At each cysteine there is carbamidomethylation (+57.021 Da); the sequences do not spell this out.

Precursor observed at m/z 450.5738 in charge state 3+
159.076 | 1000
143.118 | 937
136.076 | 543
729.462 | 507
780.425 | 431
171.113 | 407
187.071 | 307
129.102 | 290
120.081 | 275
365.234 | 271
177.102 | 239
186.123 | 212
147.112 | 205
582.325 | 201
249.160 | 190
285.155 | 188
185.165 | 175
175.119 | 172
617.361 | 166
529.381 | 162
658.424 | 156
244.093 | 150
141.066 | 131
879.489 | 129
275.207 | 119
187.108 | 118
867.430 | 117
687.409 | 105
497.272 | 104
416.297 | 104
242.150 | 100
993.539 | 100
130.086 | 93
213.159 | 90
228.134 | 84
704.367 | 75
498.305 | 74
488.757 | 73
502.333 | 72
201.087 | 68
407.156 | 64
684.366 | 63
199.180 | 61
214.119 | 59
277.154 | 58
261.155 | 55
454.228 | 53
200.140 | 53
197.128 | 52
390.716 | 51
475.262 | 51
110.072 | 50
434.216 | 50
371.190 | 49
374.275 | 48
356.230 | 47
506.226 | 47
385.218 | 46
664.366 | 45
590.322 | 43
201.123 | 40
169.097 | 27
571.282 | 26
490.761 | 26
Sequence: AEGVNVYLTIDR (almost certain, 99%)
Mass error: +0.7 ppm | Intensity explained: 19% | Bonds covered: 6 of 11 | Neutral mass: 1348.700 Da
Fragment matches: 136.076 immonium Y, 175.119 y1, 201.087 b2, 385.218 y3-18, 390.716 y6^2, 488.757 y8-17^2, 497.272 y8^2, 617.361 y5, 780.425 y6, 879.489 y7, 993.539 y8

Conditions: The peptides result from digestion with trypsin.